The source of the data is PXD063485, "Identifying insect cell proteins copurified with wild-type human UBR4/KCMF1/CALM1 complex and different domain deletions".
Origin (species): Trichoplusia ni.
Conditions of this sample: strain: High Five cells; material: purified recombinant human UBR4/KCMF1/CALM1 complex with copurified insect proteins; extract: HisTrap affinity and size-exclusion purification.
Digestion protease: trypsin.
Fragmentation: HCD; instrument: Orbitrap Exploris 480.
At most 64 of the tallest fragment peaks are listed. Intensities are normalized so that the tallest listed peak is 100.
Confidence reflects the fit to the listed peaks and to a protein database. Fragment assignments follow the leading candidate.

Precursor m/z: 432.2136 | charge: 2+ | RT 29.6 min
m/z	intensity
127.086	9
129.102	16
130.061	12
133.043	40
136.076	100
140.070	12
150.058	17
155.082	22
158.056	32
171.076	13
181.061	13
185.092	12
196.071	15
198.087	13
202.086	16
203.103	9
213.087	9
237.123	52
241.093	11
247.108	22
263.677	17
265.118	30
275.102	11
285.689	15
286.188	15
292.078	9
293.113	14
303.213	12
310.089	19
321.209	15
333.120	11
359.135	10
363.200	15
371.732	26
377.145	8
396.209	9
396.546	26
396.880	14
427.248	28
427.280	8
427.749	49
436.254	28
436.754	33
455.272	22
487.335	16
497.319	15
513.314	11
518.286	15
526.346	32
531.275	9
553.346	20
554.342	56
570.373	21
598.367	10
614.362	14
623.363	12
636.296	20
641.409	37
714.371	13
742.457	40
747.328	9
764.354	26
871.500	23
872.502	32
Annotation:
| m/z | ion |
|---|---|
| 133.043 | imm(C(cam)) |
| 150.058 | y1+ |
| 292.078 | y2-H2O+ |
| 310.089 | y2+ |
| 427.280 | a4+ |
| 455.272 | b4+ |
| 526.346 | a5+ |
| 554.342 | b5+ |
| 636.296 | y5+ |
| 714.371 | b6+ |
| 747.328 | y6-NH3+ |
| 764.354 | y6+ |
Putative peptide: VQRAVC(+57.02)M, 85%
Modified residues: carbamidomethylation on C6
Calculated monoisotopic mass: 862.4153 Da
Share of listed intensity explained: 21%
Bonds covered: 5 of 6
Measured neutral mass: 862.413 Da
Order taken from the database: R3-A4